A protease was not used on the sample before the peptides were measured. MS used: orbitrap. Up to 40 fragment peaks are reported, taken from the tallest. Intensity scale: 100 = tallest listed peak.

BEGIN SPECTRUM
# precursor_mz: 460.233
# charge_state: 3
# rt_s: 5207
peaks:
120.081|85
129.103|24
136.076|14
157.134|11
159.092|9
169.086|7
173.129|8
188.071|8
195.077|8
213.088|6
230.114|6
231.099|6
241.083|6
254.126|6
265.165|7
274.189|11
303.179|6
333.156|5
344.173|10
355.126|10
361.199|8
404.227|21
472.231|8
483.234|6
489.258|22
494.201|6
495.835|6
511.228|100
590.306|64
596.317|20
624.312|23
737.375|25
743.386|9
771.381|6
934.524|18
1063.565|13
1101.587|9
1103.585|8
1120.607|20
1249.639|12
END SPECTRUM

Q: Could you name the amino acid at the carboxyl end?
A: W, tryptophan.

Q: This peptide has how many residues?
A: Number of residues: 10.

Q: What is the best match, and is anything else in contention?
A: EENRLFTQRW
Match confidence: high

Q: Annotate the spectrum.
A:
120.081	imm. F
159.092	imm. W
230.114	int. TQ
231.099	a2
241.083	b2-H2O
344.173	y2-NH3
355.126	b3-H2O
361.199	y2
472.231	y3-NH3
489.258	y3
511.228	b4-H2O
590.306	y4
624.312	b5-H2O
737.375	y5
771.381	b6-H2O
1103.585	y8-NH3
1120.607	y8
1249.639	y9

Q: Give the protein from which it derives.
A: Spindle and centriole-associated protein 1 (SPICE1, Q8N0Z3), residues 595 to 604.